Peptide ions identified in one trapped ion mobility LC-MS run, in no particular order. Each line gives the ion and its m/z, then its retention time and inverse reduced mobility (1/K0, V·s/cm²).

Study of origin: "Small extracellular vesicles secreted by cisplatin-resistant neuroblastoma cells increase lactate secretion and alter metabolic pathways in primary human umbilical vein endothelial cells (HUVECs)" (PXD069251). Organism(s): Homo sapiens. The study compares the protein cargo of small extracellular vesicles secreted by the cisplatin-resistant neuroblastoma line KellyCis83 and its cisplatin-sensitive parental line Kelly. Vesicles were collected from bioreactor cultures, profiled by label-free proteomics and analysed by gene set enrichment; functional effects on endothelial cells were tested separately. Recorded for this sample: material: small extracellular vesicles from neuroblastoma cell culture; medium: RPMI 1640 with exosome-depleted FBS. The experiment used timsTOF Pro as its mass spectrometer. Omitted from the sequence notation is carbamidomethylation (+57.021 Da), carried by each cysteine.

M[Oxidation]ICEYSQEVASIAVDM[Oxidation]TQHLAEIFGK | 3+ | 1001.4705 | 57.0 min | 1.238
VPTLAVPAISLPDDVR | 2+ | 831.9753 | 47.3 min | 1.073
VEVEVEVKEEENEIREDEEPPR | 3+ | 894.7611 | 30.4 min | 1.071
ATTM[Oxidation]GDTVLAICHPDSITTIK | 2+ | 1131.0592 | 33.0 min | 1.260
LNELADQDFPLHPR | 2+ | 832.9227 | 31.1 min | 1.120
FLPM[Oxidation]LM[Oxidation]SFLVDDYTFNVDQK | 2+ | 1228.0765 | 56.3 min | 1.304
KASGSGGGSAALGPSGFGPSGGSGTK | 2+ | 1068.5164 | 17.3 min | 1.158
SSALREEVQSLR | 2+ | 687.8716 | 19.4 min | 0.999
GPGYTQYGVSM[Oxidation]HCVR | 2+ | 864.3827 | 15.9 min | 1.113
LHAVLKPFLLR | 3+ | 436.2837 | 30.1 min | 0.824
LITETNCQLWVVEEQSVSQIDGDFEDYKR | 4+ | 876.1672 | 50.8 min | 1.048
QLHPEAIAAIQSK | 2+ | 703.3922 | 21.3 min | 1.006
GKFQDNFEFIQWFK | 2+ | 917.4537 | 49.3 min | 1.123
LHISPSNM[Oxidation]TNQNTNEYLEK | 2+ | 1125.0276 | 20.7 min | 1.193
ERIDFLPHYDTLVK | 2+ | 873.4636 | 34.9 min | 1.094
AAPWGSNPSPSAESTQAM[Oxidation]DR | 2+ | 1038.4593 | 21.3 min | 1.144
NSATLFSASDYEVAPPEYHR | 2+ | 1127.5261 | 34.8 min | 1.256
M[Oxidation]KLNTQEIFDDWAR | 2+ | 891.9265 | 36.4 min | 1.088
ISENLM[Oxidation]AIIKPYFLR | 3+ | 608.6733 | 45.7 min | 0.923
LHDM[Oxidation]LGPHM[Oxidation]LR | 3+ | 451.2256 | 12.0 min | 0.805
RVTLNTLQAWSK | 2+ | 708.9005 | 27.8 min | 1.012
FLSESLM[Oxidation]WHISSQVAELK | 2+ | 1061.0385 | 42.0 min | 1.255
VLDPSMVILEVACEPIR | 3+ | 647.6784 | 56.5 min | 0.939
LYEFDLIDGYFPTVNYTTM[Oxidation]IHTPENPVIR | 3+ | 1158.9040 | 55.2 min | 1.109
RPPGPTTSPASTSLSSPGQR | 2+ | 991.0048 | 15.6 min | 1.157
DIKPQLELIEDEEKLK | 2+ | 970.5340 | 34.9 min | 1.211
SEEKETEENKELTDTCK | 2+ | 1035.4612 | 9.8 min | 1.138
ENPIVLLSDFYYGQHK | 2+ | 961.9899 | 50.7 min | 1.211
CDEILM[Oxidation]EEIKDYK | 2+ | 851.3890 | 27.8 min | 1.120
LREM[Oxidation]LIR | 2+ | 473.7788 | 13.4 min | 0.833
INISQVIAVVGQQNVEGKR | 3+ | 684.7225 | 42.5 min | 0.953
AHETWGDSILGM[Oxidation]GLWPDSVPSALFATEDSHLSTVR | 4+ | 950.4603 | 54.3 min | 1.127
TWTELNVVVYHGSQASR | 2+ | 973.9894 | 32.6 min | 1.195
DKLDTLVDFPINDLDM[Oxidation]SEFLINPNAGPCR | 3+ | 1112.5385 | 56.6 min | 1.072
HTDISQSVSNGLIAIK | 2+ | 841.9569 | 31.3 min | 1.123
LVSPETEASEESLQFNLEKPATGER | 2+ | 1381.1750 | 35.2 min | 1.398
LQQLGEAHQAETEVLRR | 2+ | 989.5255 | 21.4 min | 1.212
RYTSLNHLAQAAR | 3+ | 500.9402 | 13.7 min | 0.837
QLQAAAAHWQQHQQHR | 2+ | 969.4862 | 10.0 min | 1.200
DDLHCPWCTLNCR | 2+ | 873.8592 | 29.6 min | 1.071
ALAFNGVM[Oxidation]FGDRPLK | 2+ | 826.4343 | 34.0 min | 1.126
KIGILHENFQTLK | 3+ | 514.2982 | 24.5 min | 0.843
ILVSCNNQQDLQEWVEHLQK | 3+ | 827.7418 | 41.8 min | 0.970